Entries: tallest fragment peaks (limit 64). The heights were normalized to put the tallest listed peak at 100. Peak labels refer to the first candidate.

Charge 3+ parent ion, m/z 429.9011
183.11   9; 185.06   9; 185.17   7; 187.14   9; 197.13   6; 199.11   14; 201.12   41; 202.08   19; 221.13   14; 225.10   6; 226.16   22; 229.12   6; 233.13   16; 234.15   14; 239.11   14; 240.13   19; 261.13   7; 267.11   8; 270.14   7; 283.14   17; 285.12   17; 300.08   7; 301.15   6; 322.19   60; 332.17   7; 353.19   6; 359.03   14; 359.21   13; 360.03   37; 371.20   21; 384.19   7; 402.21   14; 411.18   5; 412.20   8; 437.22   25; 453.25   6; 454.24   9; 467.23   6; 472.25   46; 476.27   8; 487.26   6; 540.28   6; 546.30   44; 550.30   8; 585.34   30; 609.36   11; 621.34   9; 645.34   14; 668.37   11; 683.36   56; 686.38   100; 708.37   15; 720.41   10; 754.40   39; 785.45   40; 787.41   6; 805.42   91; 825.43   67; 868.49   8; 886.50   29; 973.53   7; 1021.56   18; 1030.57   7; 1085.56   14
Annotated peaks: y(2) at 234.15, y(3) at 371.20, y(4) at 472.25, y(5) at 585.34, y(6) at 686.38, y(7) at 785.45, y(8) at 886.50, y(9) at 973.53, b(2) at 201.12, y(3)-H2O at 353.19, y(4)-H2O at 454.24, y(6)-H2O at 668.37, y(8)-H2O at 868.49, b(2)-H2O at 183.11, b(4)-H2O at 384.19, int TITH at 453.25
Candidate peptides:
- SLNSTVTITHSK (99%)
Modifications: none; Molecular formula: C54H94N16O20; Matched intensity: 31%; Backbone bonds with an ion: 9 of 11; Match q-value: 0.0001; Source protein: C-1-tetrahydrofolate synthase, cytoplasmic (ADE3, P07245); Residues: 184-195; Protein's organism: Saccharomyces cerevisiae; Neutral mass: 1286.681 Da; Order not shown by the fragments: S1-L2, S11-K12

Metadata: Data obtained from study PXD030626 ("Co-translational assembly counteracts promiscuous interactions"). Derived from Saccharomyces cerevisiae. Sample conditions: material: affinity pull-down eluate. Proteolysis was carried out with trypsin. The spectra were recorded on Orbitrap Fusion Lumos. Fragments with a clear isotope pattern were recalculated as singly charged ions.